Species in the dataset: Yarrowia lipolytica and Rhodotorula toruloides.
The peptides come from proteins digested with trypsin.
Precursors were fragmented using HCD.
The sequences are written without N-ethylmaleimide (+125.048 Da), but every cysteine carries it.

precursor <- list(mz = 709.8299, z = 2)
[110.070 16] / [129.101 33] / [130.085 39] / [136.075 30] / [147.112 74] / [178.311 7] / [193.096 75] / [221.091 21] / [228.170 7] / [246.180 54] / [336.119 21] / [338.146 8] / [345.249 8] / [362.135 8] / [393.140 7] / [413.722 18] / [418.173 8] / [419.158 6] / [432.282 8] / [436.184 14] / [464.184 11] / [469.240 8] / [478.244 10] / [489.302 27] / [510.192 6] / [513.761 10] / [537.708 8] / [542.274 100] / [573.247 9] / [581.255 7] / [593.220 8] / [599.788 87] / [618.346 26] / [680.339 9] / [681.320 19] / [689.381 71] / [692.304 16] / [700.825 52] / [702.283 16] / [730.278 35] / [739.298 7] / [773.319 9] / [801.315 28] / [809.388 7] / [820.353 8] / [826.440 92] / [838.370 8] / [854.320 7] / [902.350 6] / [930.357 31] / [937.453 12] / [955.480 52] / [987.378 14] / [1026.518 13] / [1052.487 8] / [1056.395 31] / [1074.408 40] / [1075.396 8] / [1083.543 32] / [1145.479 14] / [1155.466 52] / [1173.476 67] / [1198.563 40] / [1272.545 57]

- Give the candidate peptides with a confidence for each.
  GYDGAEHAEGSVVK - confident, 99%

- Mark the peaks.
  147.112 (y1) | 246.180 (y2) | 345.249 (y3) | 432.282 (y4) | 489.302 (y5) | 618.346 (y6) | 689.381 (y7) | 826.440 (y8) | 413.722 (y8^2+) | 955.480 (y9) | 478.244 (y9^2+) | 1026.518 (y10) | 513.761 (y10^2+) | 1083.543 (y11) | 542.274 (y11^2+) | 1198.563 (y12) | 599.788 (y12^2+) | 681.320 (y13^2+) | 221.091 (b2) | 336.119 (b3) | 393.140 (b4) | 593.220 (b6) | 730.278 (b7) | 801.315 (b8) | 930.357 (b9) | 987.378 (b10) | 1074.408 (b11) | 537.708 (b11^2+) | 1173.476 (b12) | 1272.545 (b13) | 129.101 (y1-H2O) | 130.085 (y1-NH3) | 228.170 (y2-H2O) | 469.240 (y9-H2O^2+) | 1056.395 (b11-H2O) | 1155.466 (b12-H2O) | 193.096 (a2) | 702.283 (a7) | 773.319 (a8) | 1145.479 (a12) | 700.825 (p-H2O^2+) | 338.146 (AEH internal) | 110.070 (immonium H) | 136.075 (immonium Y)

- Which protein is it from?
  5-oxoprolinase (Rt10032_c08g3635, A0A511KGW9, Rhodotorula toruloides), residues 175 to 188; it is shared, with other genes numbering 2.

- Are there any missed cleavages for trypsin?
  Zero.

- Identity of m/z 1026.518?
  The peak at m/z 1026.518 comes from y10, that is, the last 10 residues (AEHAEGSVVK), charge 1+.

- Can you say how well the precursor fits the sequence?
  The calculated m/z is 709.8310, so the error is -1.5 ppm.